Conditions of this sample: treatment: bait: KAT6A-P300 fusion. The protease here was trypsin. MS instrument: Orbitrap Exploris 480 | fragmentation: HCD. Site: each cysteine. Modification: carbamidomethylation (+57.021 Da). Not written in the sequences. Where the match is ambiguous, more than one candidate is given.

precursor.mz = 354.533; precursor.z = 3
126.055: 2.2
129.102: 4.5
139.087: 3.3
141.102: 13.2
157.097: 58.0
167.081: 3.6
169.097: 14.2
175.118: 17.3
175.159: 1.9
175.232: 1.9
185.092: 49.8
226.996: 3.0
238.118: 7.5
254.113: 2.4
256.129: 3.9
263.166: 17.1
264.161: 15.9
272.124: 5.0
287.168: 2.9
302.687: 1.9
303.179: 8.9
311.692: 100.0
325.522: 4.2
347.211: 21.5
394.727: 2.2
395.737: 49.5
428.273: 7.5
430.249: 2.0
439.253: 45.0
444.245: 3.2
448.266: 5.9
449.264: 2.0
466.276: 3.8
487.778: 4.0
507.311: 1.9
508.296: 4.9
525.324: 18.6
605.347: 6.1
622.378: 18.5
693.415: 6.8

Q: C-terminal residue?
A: Arginine, i.e. R.

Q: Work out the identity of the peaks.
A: 141.102 [PA-CO internal], 157.097 [a2+], 167.081 [b2-H2O+], 169.097 [PA internal], 175.118 [y1+], 185.092 [b2+], 238.118 [SPA-H2O internal], 254.113 [b3-H2O+], 256.129 [SPA internal], 263.166 [y4++], 264.161 [y7+++], 272.124 [b3+], 303.179 [y5-NH3++], 311.692 [y5++], 325.522 [y9+++], 347.211 [y6++], 395.737 [y7++], 428.273 [y3+], 430.249 [y8-H2O++], 439.253 [y8++], 444.245 [b9++], 448.266 [PPPR internal], 487.778 [y9++], 507.311 [y4-H2O+], 508.296 [y4-NH3+], 525.324 [y4+], 605.347 [y5-NH3+], 622.378 [y5+], 693.415 [y6+]

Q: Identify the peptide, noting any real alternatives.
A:
1) SPSPAPPPRR [secure, 99%]